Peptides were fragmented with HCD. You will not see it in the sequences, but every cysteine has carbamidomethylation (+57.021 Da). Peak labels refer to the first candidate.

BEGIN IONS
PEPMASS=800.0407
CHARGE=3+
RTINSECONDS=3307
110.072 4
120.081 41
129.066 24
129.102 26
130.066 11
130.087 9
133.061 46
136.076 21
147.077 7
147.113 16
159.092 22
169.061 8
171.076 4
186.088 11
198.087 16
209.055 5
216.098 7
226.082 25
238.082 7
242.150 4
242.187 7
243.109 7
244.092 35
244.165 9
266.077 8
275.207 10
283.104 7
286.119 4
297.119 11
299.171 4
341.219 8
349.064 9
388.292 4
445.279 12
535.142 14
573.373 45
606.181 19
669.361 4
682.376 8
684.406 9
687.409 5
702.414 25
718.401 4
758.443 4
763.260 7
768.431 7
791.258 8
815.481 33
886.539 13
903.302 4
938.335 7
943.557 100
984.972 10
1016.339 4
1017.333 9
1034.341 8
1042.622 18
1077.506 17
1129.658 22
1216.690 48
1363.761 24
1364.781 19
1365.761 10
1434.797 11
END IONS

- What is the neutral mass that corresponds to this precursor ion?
  2397.100 Da [(m/z − 1.00728) × 3].

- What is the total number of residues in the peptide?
  The peptide has 22 residues.

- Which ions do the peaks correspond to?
  Imm-F (120.081); int(GA) (129.066); y1-H2O (129.102); y1-NH3 (130.087); y1 (147.113); Imm-W (159.092); b2-NH3 (169.061); b2 (186.088); int(QL) (242.150); int(LK) (242.187); y2 (275.207); b3-NH3 (297.119); int(GQL) (299.171); int(VGAL) (341.219); y3 (388.292); y5 (573.373); y13^2 (682.376); y6-H2O (684.406); y6 (702.414); y8 (886.539); y9 (943.557); y10 (1042.622); y11 (1129.658); y12 (1216.690); y13 (1363.761); y14 (1434.797)

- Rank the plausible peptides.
  QGQCGSCWAFSSVGALEGQLKK
Assignment confidence: 0.90

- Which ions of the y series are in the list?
  y1, y2, y3, y5, y6, y8, y9, y10, y11, y12, y13 and y14.

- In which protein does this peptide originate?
  Cathepsin K (CTSK, P43235), residues 133 to 154.

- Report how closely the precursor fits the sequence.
  Calculated m/z: 800.0475; error: -8.4 ppm.